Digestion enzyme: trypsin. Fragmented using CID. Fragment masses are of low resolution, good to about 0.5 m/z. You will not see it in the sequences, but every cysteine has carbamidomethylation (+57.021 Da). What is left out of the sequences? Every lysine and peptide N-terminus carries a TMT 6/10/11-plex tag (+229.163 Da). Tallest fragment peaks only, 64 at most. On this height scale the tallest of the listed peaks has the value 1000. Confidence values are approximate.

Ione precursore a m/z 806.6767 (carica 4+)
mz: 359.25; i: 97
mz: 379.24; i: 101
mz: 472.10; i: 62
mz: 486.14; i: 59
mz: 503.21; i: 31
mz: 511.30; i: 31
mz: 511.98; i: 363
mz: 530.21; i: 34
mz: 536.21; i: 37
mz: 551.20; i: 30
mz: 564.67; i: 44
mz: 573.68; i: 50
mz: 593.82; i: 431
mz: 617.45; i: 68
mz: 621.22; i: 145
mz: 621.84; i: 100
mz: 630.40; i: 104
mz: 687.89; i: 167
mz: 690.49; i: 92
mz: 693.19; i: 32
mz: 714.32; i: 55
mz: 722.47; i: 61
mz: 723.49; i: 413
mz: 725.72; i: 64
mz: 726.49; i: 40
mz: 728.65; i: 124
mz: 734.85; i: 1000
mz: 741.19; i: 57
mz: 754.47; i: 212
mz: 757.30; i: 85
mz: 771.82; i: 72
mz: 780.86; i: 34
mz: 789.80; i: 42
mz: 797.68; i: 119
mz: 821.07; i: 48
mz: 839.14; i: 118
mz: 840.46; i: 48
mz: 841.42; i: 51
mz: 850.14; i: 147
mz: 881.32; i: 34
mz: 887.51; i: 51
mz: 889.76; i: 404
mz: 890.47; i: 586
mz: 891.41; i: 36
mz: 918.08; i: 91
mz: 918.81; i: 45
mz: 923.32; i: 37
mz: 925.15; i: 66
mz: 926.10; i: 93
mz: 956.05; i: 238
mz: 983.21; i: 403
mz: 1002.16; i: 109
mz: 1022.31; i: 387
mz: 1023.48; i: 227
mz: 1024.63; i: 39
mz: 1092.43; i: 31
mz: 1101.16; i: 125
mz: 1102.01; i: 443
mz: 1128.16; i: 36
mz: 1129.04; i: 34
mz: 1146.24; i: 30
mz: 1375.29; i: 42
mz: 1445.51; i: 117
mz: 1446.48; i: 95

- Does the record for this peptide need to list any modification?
  No.

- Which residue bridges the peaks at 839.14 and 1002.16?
  gap=163.02; residue=tyrosine (Y); residue mass=163.06

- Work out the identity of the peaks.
  359.25 is y3+, 472.10 is y4+, 1022.31 is y9+, 511.98 is y9++, 690.49 is y10++, 725.72 is y11++, 754.47 is y12++, 797.68 is y13++, 841.42 is y14++, 890.47 is y15++, 593.82 is y15+++, 983.21 is y17++, 839.14 is b4+, 1002.16 is b5+, 1146.24 is b7+, 630.40 is b8++, 1445.51 is b10+, 723.49 is b10++, 1102.01 is b16++, 1092.43 is b16-H2O++, 1023.48 is y9+ 13C, 1446.48 is b10+ 13C

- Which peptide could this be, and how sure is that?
  WEFFYGSLDAPSSGAKPPEQVLPSR - near certain